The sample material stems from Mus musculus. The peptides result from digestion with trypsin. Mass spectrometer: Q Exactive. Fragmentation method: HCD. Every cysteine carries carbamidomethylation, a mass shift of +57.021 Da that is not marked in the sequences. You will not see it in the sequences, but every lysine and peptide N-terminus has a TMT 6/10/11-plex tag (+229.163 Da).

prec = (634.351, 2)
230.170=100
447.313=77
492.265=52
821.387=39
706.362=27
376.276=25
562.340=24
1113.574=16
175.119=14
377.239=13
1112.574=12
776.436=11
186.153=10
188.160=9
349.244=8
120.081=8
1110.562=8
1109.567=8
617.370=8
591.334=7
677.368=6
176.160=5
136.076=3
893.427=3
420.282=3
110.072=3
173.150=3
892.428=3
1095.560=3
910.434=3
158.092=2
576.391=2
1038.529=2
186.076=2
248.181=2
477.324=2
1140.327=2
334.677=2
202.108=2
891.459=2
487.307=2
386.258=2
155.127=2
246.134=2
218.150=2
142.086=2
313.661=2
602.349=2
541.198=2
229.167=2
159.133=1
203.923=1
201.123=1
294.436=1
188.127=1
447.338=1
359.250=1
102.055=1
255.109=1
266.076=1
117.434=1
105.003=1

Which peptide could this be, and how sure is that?
FDVDDAK [99%]

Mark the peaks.
376.276 [y1], 447.313 [y2], 562.340 [y3], 677.368 [y4], 776.436 [y5], 891.459 [y6], 377.239 [b1], 492.265 [b2], 591.334 [b3], 706.362 [b4], 821.387 [b5], 892.428 [b6], 359.250 [y1-17], 349.244 [a1], 120.081 [F immonium], 230.170 [intact tag], 893.427 [b6 iso1]